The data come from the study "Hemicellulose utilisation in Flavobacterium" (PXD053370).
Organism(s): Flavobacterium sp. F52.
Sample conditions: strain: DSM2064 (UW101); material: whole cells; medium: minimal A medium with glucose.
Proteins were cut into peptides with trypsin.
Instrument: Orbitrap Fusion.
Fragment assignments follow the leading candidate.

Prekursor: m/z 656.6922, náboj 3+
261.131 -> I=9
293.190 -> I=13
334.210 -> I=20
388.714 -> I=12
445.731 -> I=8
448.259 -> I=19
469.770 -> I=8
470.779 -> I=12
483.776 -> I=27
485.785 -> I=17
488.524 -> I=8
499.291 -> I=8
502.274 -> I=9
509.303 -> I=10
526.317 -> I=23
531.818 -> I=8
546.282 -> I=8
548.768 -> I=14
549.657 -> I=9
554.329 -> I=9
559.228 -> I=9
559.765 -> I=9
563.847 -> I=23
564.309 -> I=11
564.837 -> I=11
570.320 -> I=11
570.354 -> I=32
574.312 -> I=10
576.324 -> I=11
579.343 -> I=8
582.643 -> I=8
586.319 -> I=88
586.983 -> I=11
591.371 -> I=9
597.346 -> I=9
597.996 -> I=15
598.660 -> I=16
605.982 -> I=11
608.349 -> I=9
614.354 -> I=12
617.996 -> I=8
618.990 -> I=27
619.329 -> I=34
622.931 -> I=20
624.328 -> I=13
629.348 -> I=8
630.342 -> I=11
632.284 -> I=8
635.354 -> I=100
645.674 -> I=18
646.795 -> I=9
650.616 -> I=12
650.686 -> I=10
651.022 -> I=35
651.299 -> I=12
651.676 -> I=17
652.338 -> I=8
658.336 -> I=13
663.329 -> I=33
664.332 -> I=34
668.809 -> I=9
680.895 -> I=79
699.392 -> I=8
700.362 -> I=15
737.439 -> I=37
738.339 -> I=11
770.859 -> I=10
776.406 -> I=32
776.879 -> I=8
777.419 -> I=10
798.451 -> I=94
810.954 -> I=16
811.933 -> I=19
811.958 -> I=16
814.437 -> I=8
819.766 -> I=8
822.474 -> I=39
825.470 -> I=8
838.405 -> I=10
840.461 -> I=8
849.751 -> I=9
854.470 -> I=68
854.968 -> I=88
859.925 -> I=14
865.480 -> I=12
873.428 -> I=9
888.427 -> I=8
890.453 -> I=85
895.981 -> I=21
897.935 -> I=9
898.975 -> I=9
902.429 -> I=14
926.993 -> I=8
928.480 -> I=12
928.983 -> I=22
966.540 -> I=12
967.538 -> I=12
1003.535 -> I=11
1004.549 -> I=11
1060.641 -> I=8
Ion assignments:
y8^2+ 485.785
y9^2+ 563.847
y11^2+ 680.895
y12^2+ 737.439
y13^2+ 810.954
y14^2+ 854.470
y15^3+ 618.990
b2 261.131
y4-17 499.291
y14-64^2+ 822.474
precursor-64^3+ 635.354
precursor-18^3+ 650.686
precursor-17^3+ 651.022
y15^3+ isotope 619.329
y14^2+ isotope 854.968
Leading candidate: IM[+15.9949]SM[+15.9949]LPHRPPFLLIDR, fairly confident, 90%
Monoisotopic mass: 1967.0485 Da; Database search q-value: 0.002
Apparently also in the isolation window: VKAGTLPMPAININDSVTK [z=3] - y6 663.329, b8 798.451, y8 890.453, b10 966.540, y9 1003.535